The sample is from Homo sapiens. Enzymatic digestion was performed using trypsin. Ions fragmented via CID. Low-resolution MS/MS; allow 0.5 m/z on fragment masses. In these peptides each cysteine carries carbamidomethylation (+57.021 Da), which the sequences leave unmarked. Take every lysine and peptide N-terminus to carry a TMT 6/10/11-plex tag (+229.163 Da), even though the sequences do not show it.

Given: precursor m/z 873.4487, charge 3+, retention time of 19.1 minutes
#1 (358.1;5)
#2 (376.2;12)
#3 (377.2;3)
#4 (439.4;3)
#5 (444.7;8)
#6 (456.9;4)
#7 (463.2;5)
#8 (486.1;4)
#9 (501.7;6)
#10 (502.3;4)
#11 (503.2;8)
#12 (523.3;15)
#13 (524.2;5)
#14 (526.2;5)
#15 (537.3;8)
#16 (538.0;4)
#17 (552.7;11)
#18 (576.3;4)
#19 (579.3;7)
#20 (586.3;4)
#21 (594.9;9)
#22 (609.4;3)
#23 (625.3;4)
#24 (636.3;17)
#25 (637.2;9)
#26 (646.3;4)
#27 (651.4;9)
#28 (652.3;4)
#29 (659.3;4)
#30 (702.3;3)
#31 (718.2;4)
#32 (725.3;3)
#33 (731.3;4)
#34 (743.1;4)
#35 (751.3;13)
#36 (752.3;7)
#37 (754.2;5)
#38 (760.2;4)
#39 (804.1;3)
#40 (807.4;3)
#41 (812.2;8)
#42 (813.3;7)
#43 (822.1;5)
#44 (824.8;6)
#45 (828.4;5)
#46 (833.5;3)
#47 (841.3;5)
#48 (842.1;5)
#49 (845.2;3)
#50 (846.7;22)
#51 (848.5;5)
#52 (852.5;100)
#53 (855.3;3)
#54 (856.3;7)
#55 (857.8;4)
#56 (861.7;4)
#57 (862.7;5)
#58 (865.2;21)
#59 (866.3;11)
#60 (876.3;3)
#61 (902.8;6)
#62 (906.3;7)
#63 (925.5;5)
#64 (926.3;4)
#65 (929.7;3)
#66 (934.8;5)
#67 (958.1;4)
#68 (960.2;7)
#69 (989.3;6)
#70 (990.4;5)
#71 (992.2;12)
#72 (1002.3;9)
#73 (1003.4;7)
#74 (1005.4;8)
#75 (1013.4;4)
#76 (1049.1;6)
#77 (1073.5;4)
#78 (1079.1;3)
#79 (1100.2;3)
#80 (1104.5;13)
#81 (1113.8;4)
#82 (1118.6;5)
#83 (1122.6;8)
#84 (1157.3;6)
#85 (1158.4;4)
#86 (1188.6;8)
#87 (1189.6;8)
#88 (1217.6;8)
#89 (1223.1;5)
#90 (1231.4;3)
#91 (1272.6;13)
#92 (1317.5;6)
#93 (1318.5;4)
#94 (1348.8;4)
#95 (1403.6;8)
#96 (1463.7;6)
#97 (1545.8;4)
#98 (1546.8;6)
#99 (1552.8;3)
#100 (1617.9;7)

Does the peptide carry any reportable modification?
Yes. To report: oxidation on M3.

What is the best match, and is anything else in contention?
1) QQM[Oxidation]QDIQAEIDAHNDIFK 99%

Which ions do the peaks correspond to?
- 636.3: y3
- 523.3: y2
- 751.3: y4
- 376.2: y1
- 992.2: b15++
- 594.9: y8++ or b8++
- 637.2: y3 iso1
- 1002.3: y6
- 651.4: y9++
- 1003.4: y6 iso1
- 752.3: y4 iso1
- 1317.5: b9
- 989.3: b6
- 524.2: y2 iso1
- 1318.5: b9 iso1
- 486.1: b2
- 1073.5: y7
- 876.3: b5
- 377.2: y1 iso1

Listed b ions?
b2, b5, b6, b9 and b15.

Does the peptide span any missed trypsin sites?
It has none.

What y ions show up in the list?
y1, y2, y3, y4, y6, y7 and y9.